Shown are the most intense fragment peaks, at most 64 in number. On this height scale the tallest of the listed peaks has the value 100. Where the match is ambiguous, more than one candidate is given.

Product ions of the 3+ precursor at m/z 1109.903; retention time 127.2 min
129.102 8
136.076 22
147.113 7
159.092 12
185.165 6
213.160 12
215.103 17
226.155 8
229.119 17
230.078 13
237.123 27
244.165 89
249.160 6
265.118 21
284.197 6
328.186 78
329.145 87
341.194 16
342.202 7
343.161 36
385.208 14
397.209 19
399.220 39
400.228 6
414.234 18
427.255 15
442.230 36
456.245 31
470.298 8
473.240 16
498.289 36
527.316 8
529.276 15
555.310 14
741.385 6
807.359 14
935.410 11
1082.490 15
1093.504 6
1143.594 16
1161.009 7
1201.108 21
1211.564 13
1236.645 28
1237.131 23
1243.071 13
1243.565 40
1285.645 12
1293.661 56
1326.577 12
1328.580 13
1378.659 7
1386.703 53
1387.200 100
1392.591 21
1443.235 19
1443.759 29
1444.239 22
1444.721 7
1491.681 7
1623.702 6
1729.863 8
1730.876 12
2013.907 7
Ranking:
- VNDLLWNADSSVLAVWLEDLQREESSIPK via the M+1 peak (90%)
Mods: none
Calculated monoisotopic mass: 3325.6830 Da
Cleavages seen: 10 of 28
Source protein: Elongator complex protein 1 (ELP1, O95163)
Residues: 289-317
Species: Homo sapiens
Precursor neutral mass: 3326.687 Da (M+1 peak)
Order not shown by the fragments: V1-D3, S10-V15, W16-I27
Interpreted peaks: 129.102 [y1-H2O] | 147.113 [y1] | 159.092 [imm(W)] | 226.155 [y2-H2O] | 244.165 [y2] | 284.197 [internal VLA] | 329.145 [b3] | 342.202 [internal DLL] | 343.161 [internal NDL] | 385.208 [internal SSIP] | 414.234 [a4] | 427.255 [y4-NH3] | 442.230 [b4] | 456.245 [internal NDLL] | 527.316 [a5] | 555.310 [b5] | 741.385 [b6] | 1143.594 [y20(2+)] | 1201.108 [y21(2+)] | 1236.645 [y22(2+)] | 1293.661 [y23(2+)] | 1386.703 [y24(2+)] | 1387.200 [y24(2+) isotope] | 1443.235 [y25(2+)] | 1729.863 [y14] | 1730.876 [y14 isotope]

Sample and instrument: The origin of the sample is Homo sapiens. Experimental condition: strain: HEK293; material: cells; method: affinity purification LC-MS/MS, Q Exactive. The digest was prepared with trypsin. Which fragmentation method? HCD.